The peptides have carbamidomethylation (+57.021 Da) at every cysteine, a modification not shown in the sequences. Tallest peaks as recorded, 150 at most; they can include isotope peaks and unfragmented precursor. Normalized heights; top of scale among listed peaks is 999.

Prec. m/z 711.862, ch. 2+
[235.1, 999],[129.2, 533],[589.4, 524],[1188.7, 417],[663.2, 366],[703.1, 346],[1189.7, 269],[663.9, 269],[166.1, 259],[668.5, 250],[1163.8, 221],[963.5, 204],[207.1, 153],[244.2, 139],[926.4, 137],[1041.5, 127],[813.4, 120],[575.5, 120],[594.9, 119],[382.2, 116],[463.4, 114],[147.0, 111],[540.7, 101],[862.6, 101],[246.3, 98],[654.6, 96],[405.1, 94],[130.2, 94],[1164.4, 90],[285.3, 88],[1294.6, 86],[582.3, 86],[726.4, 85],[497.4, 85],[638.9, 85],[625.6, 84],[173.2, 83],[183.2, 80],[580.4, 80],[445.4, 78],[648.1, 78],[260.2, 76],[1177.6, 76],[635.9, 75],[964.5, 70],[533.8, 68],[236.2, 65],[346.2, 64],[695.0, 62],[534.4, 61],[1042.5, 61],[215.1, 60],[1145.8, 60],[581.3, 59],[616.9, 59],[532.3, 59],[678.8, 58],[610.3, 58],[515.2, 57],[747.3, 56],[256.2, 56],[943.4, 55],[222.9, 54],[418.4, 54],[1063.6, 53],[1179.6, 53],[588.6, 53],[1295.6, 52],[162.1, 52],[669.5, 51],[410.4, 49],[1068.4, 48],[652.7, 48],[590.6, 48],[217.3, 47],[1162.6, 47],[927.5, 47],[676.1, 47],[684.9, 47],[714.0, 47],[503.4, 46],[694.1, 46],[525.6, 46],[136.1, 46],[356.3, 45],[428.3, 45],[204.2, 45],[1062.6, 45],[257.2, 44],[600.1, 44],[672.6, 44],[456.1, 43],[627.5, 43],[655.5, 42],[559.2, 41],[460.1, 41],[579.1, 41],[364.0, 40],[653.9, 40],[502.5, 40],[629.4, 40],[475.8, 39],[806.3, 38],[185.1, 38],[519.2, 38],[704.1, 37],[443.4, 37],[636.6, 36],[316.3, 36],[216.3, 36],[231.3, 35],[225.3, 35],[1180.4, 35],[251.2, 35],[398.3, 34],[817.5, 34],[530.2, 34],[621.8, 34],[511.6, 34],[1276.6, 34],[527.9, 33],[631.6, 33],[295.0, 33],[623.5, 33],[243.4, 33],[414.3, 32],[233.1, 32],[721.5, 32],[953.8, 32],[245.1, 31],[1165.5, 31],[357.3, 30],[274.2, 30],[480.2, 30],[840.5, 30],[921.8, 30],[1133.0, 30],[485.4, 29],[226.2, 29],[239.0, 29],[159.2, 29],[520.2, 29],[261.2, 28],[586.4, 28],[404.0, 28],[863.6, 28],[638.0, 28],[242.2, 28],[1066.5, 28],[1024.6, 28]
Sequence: QMEISDAMRTLK, less likely
Peak assignments: 129.2 y1-18; 485.4 b4-17; 589.4 b5; 638.9 b11^2+ or y11-18^2+; 703.1 precursor-18^2+; 1062.6 b9; 1163.8 y10 or b10; 1294.6 y11; 1295.6 y11 isotope

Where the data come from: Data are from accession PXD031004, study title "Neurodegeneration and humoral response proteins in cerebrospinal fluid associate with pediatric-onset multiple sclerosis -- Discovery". The sample was sourced from Homo sapiens. Conditions of this sample: material: cerebrospinal fluid; time: first demyelinating attack. Proteins were subjected to digestion with trypsin. Data acquired on Orbitrap Fusion. Fragment masses are of low resolution, good to about 0.5 m/z.